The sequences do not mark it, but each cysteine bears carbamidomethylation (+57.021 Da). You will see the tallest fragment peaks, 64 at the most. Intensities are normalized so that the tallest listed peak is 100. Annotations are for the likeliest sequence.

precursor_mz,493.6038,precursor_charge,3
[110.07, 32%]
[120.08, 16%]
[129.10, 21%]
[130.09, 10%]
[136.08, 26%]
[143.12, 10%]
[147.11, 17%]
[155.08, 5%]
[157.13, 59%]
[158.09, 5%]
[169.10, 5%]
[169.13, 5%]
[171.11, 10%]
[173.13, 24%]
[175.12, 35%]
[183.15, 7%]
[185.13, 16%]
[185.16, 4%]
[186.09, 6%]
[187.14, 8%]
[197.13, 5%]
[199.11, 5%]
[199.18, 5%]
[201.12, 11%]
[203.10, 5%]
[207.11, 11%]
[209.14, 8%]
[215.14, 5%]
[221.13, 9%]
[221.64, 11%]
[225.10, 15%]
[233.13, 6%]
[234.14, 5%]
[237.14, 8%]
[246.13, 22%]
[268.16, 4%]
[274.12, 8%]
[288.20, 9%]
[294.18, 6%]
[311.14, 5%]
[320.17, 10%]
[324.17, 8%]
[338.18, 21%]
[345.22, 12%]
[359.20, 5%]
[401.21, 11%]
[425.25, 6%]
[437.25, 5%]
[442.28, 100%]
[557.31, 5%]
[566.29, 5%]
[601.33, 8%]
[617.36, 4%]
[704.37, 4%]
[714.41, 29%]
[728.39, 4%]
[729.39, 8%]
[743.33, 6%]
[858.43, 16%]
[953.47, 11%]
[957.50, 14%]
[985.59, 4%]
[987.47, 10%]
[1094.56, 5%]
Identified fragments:
110.07 Imm-H
143.12 int. AV-CO
157.13 a2
158.09 y1-NH3
169.10 int. PA
171.11 int. AV
173.13 int. LS-CO
175.12 y1
185.13 b2
201.12 int. LS
209.14 int. HV-CO
221.64 y4 2+
225.10 int. SH
237.14 int. HV
268.16 int. PAV
320.17 int. LSH-H2O
324.17 int. SHV
338.18 int. LSH
345.22 y3
425.25 y4-NH3
437.25 int. LSHV
442.28 y4
557.31 y5
729.39 y7
858.43 y8
957.50 y9
1094.56 y10
Sequence: ALLSHVETADPAVR
Probability: 99%
Modified residues: none
Calculated mass: 1477.7889 Da
Precursor mass error: +0.5 ppm
Share of listed intensity explained: 58%
Bonds covered: 9 of 13
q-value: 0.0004
Observed mass: 1477.790 Da
Order taken from the database: A1-L2, L3-S4, T8-A9, A12-V13

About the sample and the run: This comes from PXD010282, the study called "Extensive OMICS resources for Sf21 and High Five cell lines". The study's record names Spodoptera frugiperda and Trichoplusia ni. Sample conditions: strain: Sf21; material: cells; extract: tryptic peptides, high pH reversed-phase prefractionated; method: MaxQuant Andromeda peak list, HCD FTMS. Enzymatic digestion was performed using trypsin. Note that fragments of known charge are reported as if singly charged.